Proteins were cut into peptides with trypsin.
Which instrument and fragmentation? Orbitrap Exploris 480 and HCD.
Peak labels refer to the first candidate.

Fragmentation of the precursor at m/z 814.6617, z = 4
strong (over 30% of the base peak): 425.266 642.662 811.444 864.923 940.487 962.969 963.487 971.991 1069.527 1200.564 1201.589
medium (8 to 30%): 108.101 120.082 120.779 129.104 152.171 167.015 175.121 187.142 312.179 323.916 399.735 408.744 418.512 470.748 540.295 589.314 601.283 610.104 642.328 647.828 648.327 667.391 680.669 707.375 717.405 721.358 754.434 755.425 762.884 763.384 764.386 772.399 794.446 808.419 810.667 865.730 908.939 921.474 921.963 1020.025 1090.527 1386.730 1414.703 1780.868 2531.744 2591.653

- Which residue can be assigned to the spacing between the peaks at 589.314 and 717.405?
  The match is lysine (K): gap 128.091, residue mass 128.095.

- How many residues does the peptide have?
  Residue count: 28.

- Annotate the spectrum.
  175.12 (y1 +R) | 312.18 (y2 +H) | 425.27 (y3 +I) | 667.39 (y5 +EL) | 754.43 (y6 +S) | 811.44 (y7 +G) | 940.49 (y8 +E) | 470.75 (y8 2+) | 1069.53 (y9 +E) | 1200.56 (y10 +M) | 1414.70 (y12 +TI) | 764.39 (y13 2+ +L) | 589.31 (b5) | 717.41 (b6 +K) | 408.74 (b7 2+ +V) | 647.83 (b11 2+) | 721.36 (b12 2+ +F) | 864.92 (b15 2+ +TAD) | 921.47 (b16 2+ +L) | 971.99 (b17 2+ +T) | 648.33 (b17 3+) | 399.74 (b7-H2O 2+) | 762.88 (b13-H2O 2+) | 763.38 (b13-NH3 2+) | 962.97 (b17-H2O 2+) | 963.49 (b17-NH3 2+) | 1020.03 (b18-NH3 2+) | 120.08 (immonium F)

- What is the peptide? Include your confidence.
  #1 RLGFDKVFDTDFTADLTIMEEGSELIHR (very high, 99%)

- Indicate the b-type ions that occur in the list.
  b5, b6, b7, b11, b12, b15, b16 and b17.

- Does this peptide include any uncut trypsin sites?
  2 missed: after R1 and K6.

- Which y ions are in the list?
  y1, y2, y3, y5, y6, y7, y8, y9, y10, y12 and y13.

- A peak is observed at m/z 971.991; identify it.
  That peak, m/z 971.991, is b17 2+: the first 17 residues (RLGFDKVFDTDFTADLT), charge 2+.